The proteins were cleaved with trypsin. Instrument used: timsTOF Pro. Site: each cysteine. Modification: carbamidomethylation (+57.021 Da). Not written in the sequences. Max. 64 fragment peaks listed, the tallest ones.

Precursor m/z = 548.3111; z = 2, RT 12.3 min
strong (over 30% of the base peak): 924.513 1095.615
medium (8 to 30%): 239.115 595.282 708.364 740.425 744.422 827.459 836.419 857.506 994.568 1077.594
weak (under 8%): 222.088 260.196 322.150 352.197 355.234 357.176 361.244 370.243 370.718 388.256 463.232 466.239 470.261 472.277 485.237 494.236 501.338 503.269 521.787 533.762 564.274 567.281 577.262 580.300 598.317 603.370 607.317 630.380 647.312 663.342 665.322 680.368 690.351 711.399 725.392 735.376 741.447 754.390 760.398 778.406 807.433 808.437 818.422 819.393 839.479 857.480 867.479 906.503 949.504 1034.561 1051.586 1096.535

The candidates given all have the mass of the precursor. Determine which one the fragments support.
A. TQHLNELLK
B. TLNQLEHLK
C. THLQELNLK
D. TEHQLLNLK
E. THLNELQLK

Result: E, THLNELQLK.

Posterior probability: 0.99
Peak labels: y2 +LK = 260.196; y3 +Q = 388.256; y4 +L = 501.338; y5 +E = 630.380; y6 +N = 744.422; y7 +L = 857.506; y8 +H = 994.568; b2 +TH = 239.115; b3 +L = 352.197; b4 +N = 466.239; b5 +E = 595.282; b6 +L = 708.364; b7 +Q = 836.419; b8 +L = 949.504; y3-H2O = 370.243; b6-H2O = 690.351; b7-NH3 = 819.393; a6 = 680.368; prec = 1095.615; internal-LQL = 355.234; internal-LNE = 357.176; internal-LNEL = 470.261; internal-NELQ = 485.237; internal-HLNE = 494.236
Another precursor seems to contribute: GIPSHIETLK, 2+, precursor 547.81. Ions: y3 = 361.244; y5 = 603.370; y6 = 740.425; y7 = 827.459; y8 = 924.513